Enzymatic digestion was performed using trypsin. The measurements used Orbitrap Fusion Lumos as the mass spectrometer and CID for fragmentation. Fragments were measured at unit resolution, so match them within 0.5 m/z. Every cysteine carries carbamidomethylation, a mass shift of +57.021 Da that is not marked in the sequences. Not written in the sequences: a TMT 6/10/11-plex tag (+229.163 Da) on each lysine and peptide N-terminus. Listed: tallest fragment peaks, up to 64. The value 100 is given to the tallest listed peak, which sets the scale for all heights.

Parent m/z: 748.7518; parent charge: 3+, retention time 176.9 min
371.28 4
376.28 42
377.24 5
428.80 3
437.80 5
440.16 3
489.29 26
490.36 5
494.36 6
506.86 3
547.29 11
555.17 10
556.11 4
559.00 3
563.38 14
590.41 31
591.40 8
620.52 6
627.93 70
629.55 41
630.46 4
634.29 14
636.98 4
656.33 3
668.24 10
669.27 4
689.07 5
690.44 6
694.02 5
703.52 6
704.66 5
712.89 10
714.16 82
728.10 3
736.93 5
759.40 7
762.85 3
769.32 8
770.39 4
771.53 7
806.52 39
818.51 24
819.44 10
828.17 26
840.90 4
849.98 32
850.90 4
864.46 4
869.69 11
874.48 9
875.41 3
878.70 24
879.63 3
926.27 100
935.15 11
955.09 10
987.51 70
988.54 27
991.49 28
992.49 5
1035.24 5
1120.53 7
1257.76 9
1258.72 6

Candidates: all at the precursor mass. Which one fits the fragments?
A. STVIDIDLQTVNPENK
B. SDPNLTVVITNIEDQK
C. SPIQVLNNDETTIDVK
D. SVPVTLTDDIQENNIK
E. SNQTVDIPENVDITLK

Selected: E, SNQTVDIPENVDITLK. The number of matched b and y ions is 5 for A, 2 for B, 4 for C, 2 for D and 11 for E.

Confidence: 0.99
Fragment ions: 376.28 y1; 489.29 y2; 590.41 y3; 703.52 y4; 818.51 y5; 1257.76 y9; 629.55 y9^2; 759.40 b5; 874.48 b6; 987.51 b7; 714.16 b11^2; 771.53 b12^2; 828.17 b13^2; 878.70 b14^2; 935.15 b15^2; 869.69 b14-H2O^2; 926.27 b15-H2O^2; 377.24 y1 M+1; 490.36 y2 M+1; 591.40 y3 M+1; 819.44 y5 M+1; 875.41 b6 M+1; 988.54 b7 M+1; 1258.72 y9 M+1